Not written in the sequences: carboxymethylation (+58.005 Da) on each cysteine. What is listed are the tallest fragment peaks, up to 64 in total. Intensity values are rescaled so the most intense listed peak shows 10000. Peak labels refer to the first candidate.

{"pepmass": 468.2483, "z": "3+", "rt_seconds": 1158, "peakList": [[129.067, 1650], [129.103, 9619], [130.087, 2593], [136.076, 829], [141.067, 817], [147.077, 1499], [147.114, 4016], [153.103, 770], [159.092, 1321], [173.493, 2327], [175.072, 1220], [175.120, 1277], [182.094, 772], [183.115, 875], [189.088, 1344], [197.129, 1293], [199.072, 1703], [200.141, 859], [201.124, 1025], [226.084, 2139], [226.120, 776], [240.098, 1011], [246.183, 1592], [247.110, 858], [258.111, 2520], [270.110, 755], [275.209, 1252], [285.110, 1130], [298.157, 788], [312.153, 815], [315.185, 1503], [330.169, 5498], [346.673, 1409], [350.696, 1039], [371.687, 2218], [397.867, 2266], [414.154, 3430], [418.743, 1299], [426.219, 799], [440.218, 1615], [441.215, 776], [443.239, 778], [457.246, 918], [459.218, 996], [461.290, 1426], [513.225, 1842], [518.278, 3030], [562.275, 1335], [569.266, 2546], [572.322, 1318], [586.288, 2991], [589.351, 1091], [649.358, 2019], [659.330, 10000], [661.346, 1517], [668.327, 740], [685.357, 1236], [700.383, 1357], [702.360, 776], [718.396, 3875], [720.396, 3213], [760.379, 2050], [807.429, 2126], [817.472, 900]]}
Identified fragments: 147.114 (y1 +K), 275.209 (y2 +K), 461.290 (y3 +W), 589.351 (y4 +Q), 718.396 (y5 +E), 817.472 (y6 +V), 200.141 (b2 +KA), 457.246 (b4 +EQ), 586.288 (b5 +E), 685.357 (b6 +V), 129.103 (y1-H2O), 130.087 (y1-NH3), 572.322 (y4-NH3), 700.383 (y5-H2O), 350.696 (y5-H2O 2+), 183.115 (b2-NH3), 312.153 (b3-NH3), 440.218 (b4-NH3), 569.266 (b5-NH3), 668.327 (b6-NH3), 159.092 (immonium W)
Rank 1: KAEQEVEQWKK (0.99)
Modified residues: none | Elemental formula: C62H99N17O20 | Calculated monoisotopic mass: 1401.7252 Da | Precursor mass error: -1.5 ppm | Share of listed intensity explained: 36% | Source protein: Formin-like protein 1 (Fmnl1, Q9JL26) | Residues: 994-1004 | Measured neutral mass: 1401.723 Da

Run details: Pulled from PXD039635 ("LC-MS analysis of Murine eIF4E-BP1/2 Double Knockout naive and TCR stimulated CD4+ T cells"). Organism of origin: Mus musculus. Proteomes of naive CD4+ T cells from eIF4E-BP1/2 double knockout and wild type mice are compared before and after 48 h TCR stimulation. The design tests the effect of loss of the eIF4E-binding proteins and of T cell stimulation. Sample conditions: material: CD4+ T cells. The protease used was trypsin. Analysis was carried out on Orbitrap Fusion.